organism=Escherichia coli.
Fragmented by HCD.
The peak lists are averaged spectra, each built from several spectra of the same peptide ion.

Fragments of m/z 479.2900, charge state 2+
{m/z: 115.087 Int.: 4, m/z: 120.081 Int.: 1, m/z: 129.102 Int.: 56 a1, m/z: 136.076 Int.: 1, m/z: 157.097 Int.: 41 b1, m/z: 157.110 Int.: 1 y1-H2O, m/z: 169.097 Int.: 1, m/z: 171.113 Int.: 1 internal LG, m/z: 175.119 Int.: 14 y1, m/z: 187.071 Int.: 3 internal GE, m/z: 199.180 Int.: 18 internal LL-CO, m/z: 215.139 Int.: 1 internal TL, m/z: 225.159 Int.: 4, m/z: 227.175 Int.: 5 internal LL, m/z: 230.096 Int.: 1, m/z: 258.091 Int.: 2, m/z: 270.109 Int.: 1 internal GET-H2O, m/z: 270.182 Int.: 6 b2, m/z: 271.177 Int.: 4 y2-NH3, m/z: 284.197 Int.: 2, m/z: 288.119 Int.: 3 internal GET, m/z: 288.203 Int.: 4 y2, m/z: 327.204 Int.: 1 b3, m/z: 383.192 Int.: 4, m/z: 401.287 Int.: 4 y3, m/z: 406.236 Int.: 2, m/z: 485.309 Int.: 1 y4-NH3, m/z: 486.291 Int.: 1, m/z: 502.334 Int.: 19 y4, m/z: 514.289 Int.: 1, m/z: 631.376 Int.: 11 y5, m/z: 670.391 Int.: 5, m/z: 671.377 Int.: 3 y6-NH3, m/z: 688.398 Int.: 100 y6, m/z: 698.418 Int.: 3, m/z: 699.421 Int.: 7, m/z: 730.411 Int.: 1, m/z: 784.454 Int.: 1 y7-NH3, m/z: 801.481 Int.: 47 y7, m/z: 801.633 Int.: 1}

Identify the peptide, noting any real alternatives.
#1 (+43.01)-LLGETLLR 99%